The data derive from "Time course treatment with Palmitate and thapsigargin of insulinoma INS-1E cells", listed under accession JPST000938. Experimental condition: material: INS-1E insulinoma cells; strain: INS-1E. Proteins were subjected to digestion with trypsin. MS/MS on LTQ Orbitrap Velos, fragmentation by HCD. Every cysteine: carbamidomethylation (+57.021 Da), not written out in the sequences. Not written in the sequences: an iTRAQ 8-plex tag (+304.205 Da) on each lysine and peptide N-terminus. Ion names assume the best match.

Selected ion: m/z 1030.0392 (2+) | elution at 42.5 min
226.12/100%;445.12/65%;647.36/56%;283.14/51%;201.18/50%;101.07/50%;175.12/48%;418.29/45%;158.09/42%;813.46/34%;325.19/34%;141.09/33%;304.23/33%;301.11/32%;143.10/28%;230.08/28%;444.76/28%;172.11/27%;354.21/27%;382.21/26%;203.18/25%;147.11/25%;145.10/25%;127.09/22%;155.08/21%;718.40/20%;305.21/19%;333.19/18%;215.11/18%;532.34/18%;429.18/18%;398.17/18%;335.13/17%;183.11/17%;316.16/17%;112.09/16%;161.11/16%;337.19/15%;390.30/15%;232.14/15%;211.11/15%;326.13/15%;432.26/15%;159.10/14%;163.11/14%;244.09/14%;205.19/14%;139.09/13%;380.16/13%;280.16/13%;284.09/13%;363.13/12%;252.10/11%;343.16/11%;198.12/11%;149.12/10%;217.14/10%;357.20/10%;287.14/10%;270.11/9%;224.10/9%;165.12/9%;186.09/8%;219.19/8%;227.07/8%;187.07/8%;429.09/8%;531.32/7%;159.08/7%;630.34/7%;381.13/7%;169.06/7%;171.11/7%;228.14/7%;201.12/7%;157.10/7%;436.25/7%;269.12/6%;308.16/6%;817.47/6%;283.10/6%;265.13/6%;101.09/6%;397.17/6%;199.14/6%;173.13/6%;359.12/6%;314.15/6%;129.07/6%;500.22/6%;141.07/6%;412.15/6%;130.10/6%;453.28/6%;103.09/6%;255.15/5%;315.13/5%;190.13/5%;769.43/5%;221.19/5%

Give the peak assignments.
y1	175.12
y2	232.14
y3	333.19
y4	432.26
y5	531.32
y8	813.46
b1	418.29
b2	532.34
b3	647.36
b4	718.40
b5	817.47
y1-17	158.09
y2-17	215.11
y3-17	316.16
b3-17	630.34
a1	390.30
int(DGP)	270.11
int(GPQ)	283.14
int(NDA)	301.11
int(ANE)	315.13
int(PQV)	325.19
int(NED)	359.12
int(GPQV)	382.21
int(DGPQ)	398.17
imm(Q)	101.07
imm(R-17)	112.09
tag ion	305.21

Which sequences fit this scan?
INDAVANEDGPQVVTGR - confident

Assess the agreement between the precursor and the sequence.
The theoretical m/z is 1030.0397, which gives an error of -0.5 ppm.

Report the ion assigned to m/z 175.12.
The annotation at m/z 175.12 is y1, which stands for the last residue (R), charge 1+.

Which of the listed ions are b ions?
b1, b2, b3, b4 and b5.